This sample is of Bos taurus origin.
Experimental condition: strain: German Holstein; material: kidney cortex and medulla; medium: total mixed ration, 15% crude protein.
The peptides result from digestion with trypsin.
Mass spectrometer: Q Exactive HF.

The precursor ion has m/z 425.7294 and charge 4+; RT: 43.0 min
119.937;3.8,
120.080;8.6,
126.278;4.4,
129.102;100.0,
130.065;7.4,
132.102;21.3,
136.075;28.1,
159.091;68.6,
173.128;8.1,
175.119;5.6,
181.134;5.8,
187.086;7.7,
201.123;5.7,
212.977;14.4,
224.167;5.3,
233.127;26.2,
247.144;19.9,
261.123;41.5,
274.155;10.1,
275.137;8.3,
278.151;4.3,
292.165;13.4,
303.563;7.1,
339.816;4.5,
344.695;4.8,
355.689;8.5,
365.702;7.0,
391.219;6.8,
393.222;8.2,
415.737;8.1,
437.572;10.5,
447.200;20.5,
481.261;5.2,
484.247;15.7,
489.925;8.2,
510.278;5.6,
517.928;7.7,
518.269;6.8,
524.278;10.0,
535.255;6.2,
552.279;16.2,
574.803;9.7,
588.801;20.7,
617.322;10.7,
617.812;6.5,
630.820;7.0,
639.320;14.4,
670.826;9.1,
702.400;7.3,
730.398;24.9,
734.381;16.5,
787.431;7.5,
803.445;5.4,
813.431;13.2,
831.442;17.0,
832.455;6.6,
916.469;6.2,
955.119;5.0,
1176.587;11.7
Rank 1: KYPYWPHRPIETL
Reliability: fairly confident
Formula: C83H118N20O19; Calculated monoisotopic mass: 1698.8882 Da; Mass error: +0.2 ppm; Protein match: ATP synthase peripheral stalk subunit d, mitochondrial (ATP5PD, P13620); Location: 149-161; Taxon: Bos taurus; Precursor neutral mass: 1698.888 Da; Order not shown by the fragments: K1-Y2, P3-Y4, W5-E11
Annotation:
132.102	y1
574.803	y9²⁺
292.165	b2
552.279	b4
734.381	b11²⁺
489.925	b11³⁺
274.155	b2-H2O
275.137	b2-NH3
535.255	b4-NH3
391.219	internal-PHR
447.200	internal-PYW
730.398	internal-PHRPIE
136.075	imm Y
159.091	imm W